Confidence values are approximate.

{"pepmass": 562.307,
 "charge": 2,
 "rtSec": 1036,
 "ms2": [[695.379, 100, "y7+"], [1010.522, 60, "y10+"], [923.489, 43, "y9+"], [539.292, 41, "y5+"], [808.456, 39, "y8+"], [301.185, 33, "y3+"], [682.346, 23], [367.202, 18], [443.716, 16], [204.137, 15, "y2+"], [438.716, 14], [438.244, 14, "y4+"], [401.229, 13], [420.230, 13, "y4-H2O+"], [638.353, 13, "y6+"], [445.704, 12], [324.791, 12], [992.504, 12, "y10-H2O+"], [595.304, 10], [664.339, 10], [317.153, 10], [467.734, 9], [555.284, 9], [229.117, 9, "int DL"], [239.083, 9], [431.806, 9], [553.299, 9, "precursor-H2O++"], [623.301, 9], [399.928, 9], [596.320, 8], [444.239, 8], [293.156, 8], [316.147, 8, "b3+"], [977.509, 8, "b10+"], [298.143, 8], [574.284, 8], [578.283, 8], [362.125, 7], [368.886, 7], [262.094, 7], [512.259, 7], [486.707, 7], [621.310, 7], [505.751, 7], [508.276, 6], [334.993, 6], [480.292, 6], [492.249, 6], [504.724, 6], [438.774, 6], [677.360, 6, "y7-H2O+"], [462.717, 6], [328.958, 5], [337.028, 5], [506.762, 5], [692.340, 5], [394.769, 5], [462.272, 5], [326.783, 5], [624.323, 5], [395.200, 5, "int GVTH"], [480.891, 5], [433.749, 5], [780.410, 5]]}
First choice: ISDLGVTHPGK
Confidence in the match: very high, 99%
Mods: none
Elemental formula: C49H82N14O16
Monoisotopic mass: 1122.6033 Da
Share of listed intensity explained: 52%
Bond coverage: 10 of 10

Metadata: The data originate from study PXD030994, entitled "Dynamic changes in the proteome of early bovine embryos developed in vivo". The sample was prepared from Bos taurus. Sample details: strain: Holstein (donor dams); material: pooled embryos; setting: developed in vivo; time: 8-12 cell stage. The digestion used trypsin. MS instrument: timsTOF Pro.